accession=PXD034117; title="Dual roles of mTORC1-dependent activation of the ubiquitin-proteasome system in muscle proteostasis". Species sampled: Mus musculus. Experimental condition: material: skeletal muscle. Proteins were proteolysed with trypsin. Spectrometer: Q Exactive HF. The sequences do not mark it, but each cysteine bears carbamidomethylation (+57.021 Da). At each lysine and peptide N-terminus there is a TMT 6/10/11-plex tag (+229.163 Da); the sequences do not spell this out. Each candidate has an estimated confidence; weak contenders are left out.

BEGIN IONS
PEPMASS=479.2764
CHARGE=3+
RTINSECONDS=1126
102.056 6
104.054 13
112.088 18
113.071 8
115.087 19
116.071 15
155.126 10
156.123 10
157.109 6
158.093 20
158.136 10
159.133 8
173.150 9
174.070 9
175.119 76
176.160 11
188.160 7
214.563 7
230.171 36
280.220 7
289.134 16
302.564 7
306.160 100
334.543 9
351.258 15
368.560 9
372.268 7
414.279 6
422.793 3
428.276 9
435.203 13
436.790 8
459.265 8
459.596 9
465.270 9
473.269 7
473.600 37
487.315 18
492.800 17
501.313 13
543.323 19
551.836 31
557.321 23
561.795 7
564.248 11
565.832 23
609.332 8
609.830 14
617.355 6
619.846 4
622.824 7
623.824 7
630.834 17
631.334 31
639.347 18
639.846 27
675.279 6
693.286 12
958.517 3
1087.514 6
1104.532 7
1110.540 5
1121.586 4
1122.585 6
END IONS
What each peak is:
- y1, 175.12
- y2, 306.16
- y3, 435.20
- y4, 564.25
- y5, 693.29
- b2 2+, 372.27
- b3 2+, 436.79
- b4 2+, 501.31
- b5 2+, 565.83
- y1-H2O, 157.11
- y1-NH3, 158.09
- y2-NH3, 289.13
- y5-H2O, 675.28
- b3-NH3 2+, 428.28
- b4-NH3 2+, 492.80
- b5-NH3 2+, 557.32
- prec-H2O 3+, 473.27
- prec-NH3 3+, 473.60
- imm. E, 102.06
- imm. M, 104.05
- imm. R-NH3, 112.09
- whole tag, 230.17
Possible peptides:
  KREEEMR 0.98
Molecular formula: C54[13C]8H108N16[15N]2O18S
Monoisotopic mass: 1434.8019 Da
Mass error: +3.8 ppm
Share of listed intensity explained: 51%
Neutral mass: 1434.807 Da